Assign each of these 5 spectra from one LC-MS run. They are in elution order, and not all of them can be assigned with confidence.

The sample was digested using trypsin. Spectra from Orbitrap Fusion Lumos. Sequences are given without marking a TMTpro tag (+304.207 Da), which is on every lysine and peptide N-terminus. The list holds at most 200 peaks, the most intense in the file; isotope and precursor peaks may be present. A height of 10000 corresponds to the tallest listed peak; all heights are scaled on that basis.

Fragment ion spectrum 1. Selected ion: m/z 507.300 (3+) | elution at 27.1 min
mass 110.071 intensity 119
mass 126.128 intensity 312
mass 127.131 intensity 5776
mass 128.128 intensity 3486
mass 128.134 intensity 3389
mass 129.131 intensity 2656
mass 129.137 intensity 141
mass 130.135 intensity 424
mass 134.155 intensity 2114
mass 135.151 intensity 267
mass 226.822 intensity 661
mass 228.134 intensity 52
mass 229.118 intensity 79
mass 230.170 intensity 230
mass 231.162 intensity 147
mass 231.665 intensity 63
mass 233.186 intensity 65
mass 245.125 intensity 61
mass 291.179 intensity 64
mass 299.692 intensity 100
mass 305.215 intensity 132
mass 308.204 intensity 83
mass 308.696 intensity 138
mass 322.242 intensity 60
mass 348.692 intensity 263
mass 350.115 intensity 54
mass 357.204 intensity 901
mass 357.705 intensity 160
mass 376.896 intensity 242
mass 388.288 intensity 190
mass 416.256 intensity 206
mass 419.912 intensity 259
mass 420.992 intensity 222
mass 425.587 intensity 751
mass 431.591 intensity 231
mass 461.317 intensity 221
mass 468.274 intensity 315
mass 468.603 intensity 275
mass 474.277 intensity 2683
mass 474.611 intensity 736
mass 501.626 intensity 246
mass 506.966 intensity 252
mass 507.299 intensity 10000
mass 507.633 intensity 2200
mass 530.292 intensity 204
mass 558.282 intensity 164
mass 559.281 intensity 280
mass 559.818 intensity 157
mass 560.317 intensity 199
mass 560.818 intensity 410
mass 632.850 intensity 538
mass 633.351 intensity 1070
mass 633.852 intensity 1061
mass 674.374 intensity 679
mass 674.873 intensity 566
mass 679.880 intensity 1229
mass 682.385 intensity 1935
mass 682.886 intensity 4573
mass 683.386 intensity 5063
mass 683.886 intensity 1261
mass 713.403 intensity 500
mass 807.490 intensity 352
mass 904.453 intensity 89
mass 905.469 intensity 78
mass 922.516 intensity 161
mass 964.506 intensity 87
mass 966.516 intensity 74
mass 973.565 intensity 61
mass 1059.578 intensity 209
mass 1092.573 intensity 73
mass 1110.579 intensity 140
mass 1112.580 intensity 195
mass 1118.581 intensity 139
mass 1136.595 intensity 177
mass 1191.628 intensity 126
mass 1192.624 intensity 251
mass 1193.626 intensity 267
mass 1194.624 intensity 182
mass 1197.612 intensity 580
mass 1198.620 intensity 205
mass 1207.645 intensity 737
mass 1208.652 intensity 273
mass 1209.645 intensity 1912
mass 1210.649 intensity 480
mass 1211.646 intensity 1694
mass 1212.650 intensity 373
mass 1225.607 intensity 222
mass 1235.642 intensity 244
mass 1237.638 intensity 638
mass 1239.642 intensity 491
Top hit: RHDKEQV (confidence 0.80)
Peak assignments:
| m/z | ion |
|---|---|
| 110.071 | imm H |
| 126.128 | tag reporter |
| 127.131 | tag reporter |
| 128.128 | tag reporter |
| 128.134 | tag reporter |
| 129.131 | tag reporter |
| 129.137 | tag reporter |
| 130.135 | tag reporter |
| 134.155 | tag reporter |
| 135.151 | tag reporter |
| 228.134 | y2-18 |
| 229.118 | y2-17 |
| 231.162 | b1^2 |
| 231.665 | b1^2 isotope |
| 291.179 | b2-17^2 |
| 299.692 | b2^2 |
| 305.215 | whole tag |
| 348.692 | b3-17^2 |
| 357.204 | b3^2 |
| 357.705 | b3^2 isotope |
| 461.317 | b1 |
| 501.626 | parent-17^3 |
| 507.299 | parent^3 |
| 507.633 | parent^3 isotope |
| 530.292 | y6^2 |
| 713.403 | b3 |
| 807.490 | y4 |
| 922.516 | y5 |
| 1059.578 | y6 |

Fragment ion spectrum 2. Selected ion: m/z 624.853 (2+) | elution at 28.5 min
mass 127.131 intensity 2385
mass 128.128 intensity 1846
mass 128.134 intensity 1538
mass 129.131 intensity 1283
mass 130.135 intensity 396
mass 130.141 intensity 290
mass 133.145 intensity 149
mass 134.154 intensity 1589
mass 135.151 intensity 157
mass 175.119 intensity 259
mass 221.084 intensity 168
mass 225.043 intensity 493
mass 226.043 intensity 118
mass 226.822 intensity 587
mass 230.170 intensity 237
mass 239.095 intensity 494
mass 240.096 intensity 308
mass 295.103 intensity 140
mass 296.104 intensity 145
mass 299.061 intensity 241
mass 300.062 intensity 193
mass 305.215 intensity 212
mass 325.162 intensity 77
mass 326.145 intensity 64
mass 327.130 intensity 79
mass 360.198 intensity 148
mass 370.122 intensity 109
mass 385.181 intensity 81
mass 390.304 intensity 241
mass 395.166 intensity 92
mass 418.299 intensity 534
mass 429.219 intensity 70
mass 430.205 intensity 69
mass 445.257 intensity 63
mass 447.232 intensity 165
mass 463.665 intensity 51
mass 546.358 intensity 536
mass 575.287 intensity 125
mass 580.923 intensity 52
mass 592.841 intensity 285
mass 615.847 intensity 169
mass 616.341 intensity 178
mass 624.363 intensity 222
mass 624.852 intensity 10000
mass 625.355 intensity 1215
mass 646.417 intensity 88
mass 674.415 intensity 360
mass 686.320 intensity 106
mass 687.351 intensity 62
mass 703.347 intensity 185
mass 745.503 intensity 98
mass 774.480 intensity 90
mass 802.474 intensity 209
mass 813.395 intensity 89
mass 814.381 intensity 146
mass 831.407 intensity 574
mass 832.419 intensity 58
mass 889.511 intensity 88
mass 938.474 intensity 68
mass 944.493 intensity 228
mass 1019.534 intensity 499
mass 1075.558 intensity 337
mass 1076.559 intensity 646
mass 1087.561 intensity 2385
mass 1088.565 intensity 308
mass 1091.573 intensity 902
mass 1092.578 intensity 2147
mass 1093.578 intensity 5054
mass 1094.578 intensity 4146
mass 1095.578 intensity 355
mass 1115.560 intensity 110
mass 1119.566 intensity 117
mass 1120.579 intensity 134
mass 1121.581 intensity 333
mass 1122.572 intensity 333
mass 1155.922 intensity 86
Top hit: LQQQSQGR (confidence 0.99)
Peak assignments:
| m/z | ion |
|---|---|
| 127.131 | tag reporter |
| 128.128 | tag reporter |
| 128.134 | tag reporter |
| 129.131 | tag reporter |
| 130.135 | tag reporter |
| 130.141 | tag reporter |
| 133.145 | tag reporter |
| 134.154 | tag reporter |
| 135.151 | tag reporter |
| 175.119 | y1 |
| 305.215 | whole tag |
| 360.198 | y3 |
| 385.181 | int QQQ |
| 390.304 | a1 |
| 418.299 | b1 |
| 429.219 | y4-18 |
| 430.205 | y4-17 |
| 447.232 | y4 |
| 546.358 | b2 |
| 575.287 | y5 |
| 615.847 | parent-18^2 |
| 616.341 | parent-17^2 |
| 624.852 | parent^2 |
| 625.355 | parent^2 isotope |
| 646.417 | a3 |
| 674.415 | b3 |
| 686.320 | y6-17 |
| 703.347 | y6 |
| 774.480 | a4 |
| 802.474 | b4 |
| 813.395 | y7-18 |
| 814.381 | y7-17 |
| 831.407 | y7 |
| 889.511 | b5 |

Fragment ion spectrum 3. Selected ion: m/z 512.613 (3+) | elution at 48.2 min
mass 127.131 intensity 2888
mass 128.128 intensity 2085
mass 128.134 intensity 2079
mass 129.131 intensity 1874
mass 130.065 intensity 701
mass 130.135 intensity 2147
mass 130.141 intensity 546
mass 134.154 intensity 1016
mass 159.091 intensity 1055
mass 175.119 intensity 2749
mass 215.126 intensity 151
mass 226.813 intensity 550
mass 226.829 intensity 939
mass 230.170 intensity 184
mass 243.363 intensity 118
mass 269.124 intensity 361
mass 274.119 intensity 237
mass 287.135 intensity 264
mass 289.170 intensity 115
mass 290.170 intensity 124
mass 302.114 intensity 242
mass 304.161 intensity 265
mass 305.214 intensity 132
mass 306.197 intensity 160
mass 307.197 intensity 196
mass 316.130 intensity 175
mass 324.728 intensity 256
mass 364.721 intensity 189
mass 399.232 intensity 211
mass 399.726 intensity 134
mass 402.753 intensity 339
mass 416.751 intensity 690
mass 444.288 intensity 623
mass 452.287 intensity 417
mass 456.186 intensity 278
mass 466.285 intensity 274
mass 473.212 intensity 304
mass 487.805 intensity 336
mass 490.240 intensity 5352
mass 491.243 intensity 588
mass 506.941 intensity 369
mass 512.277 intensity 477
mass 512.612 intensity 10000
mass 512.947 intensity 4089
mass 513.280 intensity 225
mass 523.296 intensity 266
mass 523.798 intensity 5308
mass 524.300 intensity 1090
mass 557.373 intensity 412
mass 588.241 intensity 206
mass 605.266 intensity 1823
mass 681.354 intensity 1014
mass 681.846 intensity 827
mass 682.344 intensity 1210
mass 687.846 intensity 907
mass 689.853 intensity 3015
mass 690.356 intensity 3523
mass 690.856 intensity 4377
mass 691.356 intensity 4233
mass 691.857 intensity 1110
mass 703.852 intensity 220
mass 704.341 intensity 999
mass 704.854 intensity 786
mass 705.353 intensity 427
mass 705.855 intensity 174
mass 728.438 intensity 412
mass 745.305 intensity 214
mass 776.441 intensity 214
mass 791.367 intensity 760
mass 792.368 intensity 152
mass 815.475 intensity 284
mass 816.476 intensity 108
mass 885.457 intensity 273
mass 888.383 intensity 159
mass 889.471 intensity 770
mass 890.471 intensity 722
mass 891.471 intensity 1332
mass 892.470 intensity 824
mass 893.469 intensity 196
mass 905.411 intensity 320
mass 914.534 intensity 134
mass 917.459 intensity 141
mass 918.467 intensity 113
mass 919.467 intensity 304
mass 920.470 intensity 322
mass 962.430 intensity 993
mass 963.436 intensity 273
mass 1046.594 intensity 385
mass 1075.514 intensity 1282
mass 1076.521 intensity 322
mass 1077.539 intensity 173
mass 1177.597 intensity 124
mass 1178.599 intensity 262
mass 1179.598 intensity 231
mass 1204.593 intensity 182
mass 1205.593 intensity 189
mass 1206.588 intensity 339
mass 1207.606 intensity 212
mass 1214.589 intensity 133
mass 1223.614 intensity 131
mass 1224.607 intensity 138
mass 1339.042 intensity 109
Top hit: RLGNSVDWER (confidence 0.99)
Peak assignments:
| m/z | ion |
|---|---|
| 127.131 | tag reporter |
| 128.128 | tag reporter |
| 128.134 | tag reporter |
| 129.131 | tag reporter |
| 130.135 | tag reporter |
| 130.141 | tag reporter |
| 134.154 | tag reporter |
| 159.091 | imm W |
| 175.119 | y1 |
| 274.119 | int DW-28 |
| 287.135 | y2-17 |
| 302.114 | int DW |
| 304.161 | y2 |
| 305.214 | whole tag |
| 316.130 | int WE |
| 364.721 | b4-17^2 |
| 416.751 | b5^2 |
| 466.285 | b6^2 |
| 473.212 | y3-17 |
| 490.240 | y3 |
| 491.243 | y3 isotope |
| 506.941 | parent-17^3 |
| 512.612 | parent^3 |
| 512.947 | parent^3 isotope |
| 513.280 | parent^3 2nd isotope |
| 523.798 | b7^2 |
| 524.300 | b7^2 isotope |
| 557.373 | b2-17 |
| 588.241 | y4-17 |
| 605.266 | y4 |
| 681.354 | b9^2 |
| 704.341 | y5 |
| 728.438 | b4-17 |
| 791.367 | y6 |
| 792.368 | y6 isotope |
| 815.475 | b5-17 |
| 816.476 | b5-17 isotope |
| 888.383 | y7-17 |
| 905.411 | y7 |
| 914.534 | b6-17 |
| 962.430 | y8 |
| 963.436 | y8 isotope |
| 1046.594 | b7 |
| 1075.514 | y9 |
| 1076.521 | y9 isotope |

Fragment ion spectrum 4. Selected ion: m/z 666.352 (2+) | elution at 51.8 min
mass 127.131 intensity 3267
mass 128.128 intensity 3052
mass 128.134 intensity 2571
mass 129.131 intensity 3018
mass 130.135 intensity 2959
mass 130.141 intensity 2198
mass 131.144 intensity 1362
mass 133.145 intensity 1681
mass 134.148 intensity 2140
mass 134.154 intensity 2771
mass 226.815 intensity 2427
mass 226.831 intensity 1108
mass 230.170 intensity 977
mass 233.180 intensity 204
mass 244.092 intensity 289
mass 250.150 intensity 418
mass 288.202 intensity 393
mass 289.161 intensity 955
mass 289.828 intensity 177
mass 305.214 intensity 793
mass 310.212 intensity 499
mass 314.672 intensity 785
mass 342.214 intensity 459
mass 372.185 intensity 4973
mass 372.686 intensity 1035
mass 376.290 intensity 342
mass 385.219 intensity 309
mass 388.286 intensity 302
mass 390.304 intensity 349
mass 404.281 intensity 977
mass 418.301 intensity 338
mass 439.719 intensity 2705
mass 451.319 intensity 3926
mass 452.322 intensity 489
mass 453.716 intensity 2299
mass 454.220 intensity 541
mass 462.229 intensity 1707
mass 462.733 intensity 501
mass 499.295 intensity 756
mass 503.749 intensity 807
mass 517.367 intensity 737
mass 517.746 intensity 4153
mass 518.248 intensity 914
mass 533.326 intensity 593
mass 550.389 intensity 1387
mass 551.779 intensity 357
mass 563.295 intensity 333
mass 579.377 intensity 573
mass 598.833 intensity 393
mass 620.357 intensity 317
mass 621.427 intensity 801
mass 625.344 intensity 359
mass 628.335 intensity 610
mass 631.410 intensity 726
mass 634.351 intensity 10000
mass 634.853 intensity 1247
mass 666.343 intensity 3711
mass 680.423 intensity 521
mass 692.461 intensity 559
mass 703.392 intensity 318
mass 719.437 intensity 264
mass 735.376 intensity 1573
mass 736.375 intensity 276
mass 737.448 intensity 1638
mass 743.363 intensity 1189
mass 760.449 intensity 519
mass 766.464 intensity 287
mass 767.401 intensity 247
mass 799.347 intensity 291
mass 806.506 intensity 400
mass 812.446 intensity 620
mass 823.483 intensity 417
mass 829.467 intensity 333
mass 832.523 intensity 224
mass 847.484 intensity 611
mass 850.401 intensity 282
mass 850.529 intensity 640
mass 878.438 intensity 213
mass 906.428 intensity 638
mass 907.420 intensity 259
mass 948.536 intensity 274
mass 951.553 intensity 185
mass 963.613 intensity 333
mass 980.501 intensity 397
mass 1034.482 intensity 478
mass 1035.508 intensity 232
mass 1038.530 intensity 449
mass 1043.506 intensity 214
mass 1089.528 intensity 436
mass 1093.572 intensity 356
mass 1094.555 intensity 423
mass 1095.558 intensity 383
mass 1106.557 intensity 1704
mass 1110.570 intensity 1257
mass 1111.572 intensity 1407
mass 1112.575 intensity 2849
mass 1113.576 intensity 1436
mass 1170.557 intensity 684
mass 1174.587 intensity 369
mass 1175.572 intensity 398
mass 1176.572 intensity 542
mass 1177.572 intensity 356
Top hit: IDSM(ox)YNLR (confidence 0.90)
Peak assignments:
| m/z | ion |
|---|---|
| 127.131 | tag reporter |
| 128.128 | tag reporter |
| 128.134 | tag reporter |
| 129.131 | tag reporter |
| 130.135 | tag reporter |
| 130.141 | tag reporter |
| 131.144 | tag reporter |
| 133.145 | tag reporter |
| 134.148 | tag reporter |
| 134.154 | tag reporter |
| 288.202 | y2 |
| 305.214 | whole tag |
| 385.219 | y3-17 |
| 390.304 | a1 |
| 418.301 | b1 |
| 533.326 | b2 |
| 620.357 | b3 |
| 634.351 | parent-64^2 |
| 634.853 | parent-64^2 isotope |
| 703.392 | b4-64 |
| 735.376 | y6-64 |
| 736.375 | y6-64 isotope |
| 767.401 | b4 |
| 850.401 | y7-64 |
| 980.501 | b6-64 |
Probably co-isolated: GHEDYQIIGTQK, charge 3, m/z 666.37; its peaks: y1 451.319, b2 499.295, y2 579.377, b3 628.335, y3 680.423, y4 737.448, b4 743.363, y5 850.529, b5 906.428, y6 963.613, b6 1034.482

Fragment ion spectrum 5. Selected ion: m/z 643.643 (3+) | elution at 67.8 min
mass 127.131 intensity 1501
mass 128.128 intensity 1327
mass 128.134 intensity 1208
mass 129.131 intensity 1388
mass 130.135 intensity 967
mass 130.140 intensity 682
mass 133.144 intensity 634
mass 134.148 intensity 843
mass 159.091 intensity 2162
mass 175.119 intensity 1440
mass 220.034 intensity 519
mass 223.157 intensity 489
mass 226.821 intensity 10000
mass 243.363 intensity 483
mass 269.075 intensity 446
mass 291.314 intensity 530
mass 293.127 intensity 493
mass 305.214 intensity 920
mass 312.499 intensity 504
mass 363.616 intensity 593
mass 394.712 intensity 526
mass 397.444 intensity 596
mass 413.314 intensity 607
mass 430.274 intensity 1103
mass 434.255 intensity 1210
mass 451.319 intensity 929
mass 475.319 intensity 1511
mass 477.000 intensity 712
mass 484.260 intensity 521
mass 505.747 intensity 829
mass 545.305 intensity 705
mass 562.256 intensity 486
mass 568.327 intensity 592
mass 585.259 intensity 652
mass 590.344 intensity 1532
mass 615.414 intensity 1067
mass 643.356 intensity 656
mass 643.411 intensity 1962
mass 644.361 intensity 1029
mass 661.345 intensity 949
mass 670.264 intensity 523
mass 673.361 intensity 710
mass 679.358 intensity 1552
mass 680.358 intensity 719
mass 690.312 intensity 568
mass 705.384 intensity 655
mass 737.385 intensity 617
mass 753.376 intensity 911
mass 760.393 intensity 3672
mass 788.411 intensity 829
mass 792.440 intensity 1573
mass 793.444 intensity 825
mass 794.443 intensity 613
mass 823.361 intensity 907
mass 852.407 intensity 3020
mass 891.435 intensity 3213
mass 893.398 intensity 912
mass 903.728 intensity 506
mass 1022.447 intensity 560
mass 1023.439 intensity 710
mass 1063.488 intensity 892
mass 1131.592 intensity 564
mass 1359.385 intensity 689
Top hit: EVGM(ox)DWMSQDLAAR (confidence 0.99)
Peak assignments:
| m/z | ion |
|---|---|
| 127.131 | tag reporter |
| 128.128 | tag reporter |
| 128.134 | tag reporter |
| 129.131 | tag reporter |
| 130.135 | tag reporter |
| 130.140 | tag reporter |
| 133.144 | tag reporter |
| 134.148 | tag reporter |
| 159.091 | imm W |
| 175.119 | y1 |
| 305.214 | whole tag |
| 430.274 | y4 |
| 434.255 | b1 |
| 545.305 | y5 |
| 590.344 | b3 |
| 673.361 | y6 |
| 737.385 | b4 |
| 760.393 | y7 |
| 788.411 | b5-64 |
| 852.407 | b5 |
| 891.435 | y8 |
Probably co-isolated: EGTSIIEAMQQSGDR, charge 3, m/z 642.66; its peaks: y5 562.256, b4 679.358, y6 690.312, b5 792.440